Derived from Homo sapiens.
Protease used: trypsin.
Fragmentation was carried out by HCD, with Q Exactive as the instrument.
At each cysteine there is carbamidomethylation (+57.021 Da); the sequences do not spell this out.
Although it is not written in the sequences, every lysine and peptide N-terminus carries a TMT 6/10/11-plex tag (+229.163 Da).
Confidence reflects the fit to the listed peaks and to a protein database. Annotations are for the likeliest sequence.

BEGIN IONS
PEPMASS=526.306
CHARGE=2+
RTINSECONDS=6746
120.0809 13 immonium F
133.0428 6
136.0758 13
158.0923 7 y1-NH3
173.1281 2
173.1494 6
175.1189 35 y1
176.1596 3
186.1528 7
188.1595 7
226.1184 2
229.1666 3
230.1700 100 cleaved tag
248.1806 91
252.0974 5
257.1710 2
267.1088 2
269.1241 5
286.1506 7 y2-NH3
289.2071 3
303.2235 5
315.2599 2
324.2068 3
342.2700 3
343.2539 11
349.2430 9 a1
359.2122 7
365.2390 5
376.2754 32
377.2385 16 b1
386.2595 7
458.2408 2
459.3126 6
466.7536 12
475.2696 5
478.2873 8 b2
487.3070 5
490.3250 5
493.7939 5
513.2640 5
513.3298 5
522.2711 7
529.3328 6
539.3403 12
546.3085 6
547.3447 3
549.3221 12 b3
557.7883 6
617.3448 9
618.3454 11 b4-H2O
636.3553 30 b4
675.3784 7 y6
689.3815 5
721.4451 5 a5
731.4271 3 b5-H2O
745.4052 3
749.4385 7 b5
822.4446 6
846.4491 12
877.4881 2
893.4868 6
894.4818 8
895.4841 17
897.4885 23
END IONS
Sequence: FTASIQR
Reliability: confident, 99%
Modifications: only the fixed ones
Formula: C44[13C]4H79N12[15N]O13
Calculated monoisotopic mass: 1050.6025 Da
Bond coverage: 6 of 6
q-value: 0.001
From protein: Structural maintenance of chromosomes protein 4 (SMC4, Q9NTJ3)
Residues: 821-827
Order taken from the database: none